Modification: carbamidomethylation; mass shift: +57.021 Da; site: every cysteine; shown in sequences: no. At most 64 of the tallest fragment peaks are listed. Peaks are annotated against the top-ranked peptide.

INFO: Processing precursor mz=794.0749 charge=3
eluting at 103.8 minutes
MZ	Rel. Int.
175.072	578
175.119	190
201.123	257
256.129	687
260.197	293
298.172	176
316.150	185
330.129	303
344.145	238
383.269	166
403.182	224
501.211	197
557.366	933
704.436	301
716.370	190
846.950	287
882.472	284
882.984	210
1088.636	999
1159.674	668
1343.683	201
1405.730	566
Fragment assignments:
- 260.197: y2
- 557.366: y5
- 704.436: y6
- 1088.636: y10
- 1159.674: y11
- 1405.730: y13
- 846.950: y16++
- 882.472: y17++
- 175.072: b2
- 256.129: b3-H2O
- 201.123: int SL
- 316.150: int SLD
- 330.129: int VDD
- 344.145: int DDL
- 403.182: int SSLD
Sequence: SSVDDLASSLDMAGAQKFPSLIK, probability 0.90
PTMs: none
Molecular formula: C103H170N26O36S
Theoretical neutral mass: 2379.1992 Da
Mass error: +1.6 ppm
Share of listed intensity explained: 84%
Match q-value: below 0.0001
Source protein: Ribonuclease R (rnr, A0AAX1K3B3)
Protein positions: 15-37
Protein's organism: Streptococcus mutans

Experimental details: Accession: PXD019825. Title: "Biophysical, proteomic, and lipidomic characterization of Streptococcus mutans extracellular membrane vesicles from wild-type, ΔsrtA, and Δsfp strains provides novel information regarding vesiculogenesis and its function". The material is from Streptococcus mutans serotype C. Proteolysis: trypsin. The measurements were made on Q Exactive HF.